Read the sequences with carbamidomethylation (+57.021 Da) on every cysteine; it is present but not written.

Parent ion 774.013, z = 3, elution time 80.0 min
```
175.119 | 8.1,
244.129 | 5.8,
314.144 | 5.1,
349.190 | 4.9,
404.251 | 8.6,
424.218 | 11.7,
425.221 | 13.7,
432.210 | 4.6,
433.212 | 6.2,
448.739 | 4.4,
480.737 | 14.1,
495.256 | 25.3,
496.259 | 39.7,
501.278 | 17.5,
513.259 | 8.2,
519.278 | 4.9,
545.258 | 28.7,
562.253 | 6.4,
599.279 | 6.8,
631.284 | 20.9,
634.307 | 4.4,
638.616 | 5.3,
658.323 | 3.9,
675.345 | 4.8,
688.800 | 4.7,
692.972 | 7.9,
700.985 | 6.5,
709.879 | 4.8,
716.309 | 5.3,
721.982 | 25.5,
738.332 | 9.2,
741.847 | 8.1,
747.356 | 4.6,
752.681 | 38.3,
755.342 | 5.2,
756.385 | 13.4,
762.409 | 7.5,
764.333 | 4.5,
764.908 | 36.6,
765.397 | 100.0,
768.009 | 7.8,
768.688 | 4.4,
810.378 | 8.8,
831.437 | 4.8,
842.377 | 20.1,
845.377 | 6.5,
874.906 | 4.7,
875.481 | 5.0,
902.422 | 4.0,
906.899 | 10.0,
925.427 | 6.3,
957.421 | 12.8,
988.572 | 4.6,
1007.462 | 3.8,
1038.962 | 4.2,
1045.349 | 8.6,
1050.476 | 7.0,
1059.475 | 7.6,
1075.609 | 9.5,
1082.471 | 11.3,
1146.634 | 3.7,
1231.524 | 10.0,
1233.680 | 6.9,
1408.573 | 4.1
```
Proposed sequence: GVSYTEHAVDGDEPGRDAM[Oxidation]AAR (0.98)
Modified residues: oxidation on M19
Elemental formula: C94H146N30O37S
Theoretical neutral mass: 2319.0186 Da
Matched intensity: 42%
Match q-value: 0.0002
Order taken from the database: G1-V2, H7-A8, G11-D12, G15-A21
Ion assignments: p-64^3+ = 752.681 | y10^2+ = 545.258 | y20^3+ = 721.982 | y12^2+ = 631.284 | y16^2+ = 842.377 | y9^2+ = 480.737 | y18^2+ = 957.421 | y20^2+ = 1082.471 | y17^2+ = 906.899 | b12 = 1231.524 | y14^2+ = 738.332 | y16-64^2+ = 810.378 | y10-64^2+ = 513.259 | y1 = 175.119 | y19^3+ = 692.972 | p-18^3+ = 768.009 | b10 = 1059.475 | y20-64^2+ = 1050.476 | y12-64^2+ = 599.279 | b8 = 845.377 | y18-64^2+ = 925.427 | b3 = 244.129 | y13^2+ = 688.800 | y17-64^2+ = 874.906 | y8^2+ = 432.210 | y9-64^2+ = 448.739 | y19^2+ = 1038.962
Likely interfering peptide: QGQSASLIKDDGSIK, charge 2, m/z 773.91; its peaks: b3 = 314.144 | y4 = 404.251 | y5 = 519.278 | y6 = 634.307 | y8 = 875.481 | y9 = 988.572 | y11 = 1146.634

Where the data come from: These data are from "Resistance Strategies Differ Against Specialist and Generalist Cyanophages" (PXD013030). Protein cleavage by trypsin. Which instrument and fragmentation? Q Exactive and HCD.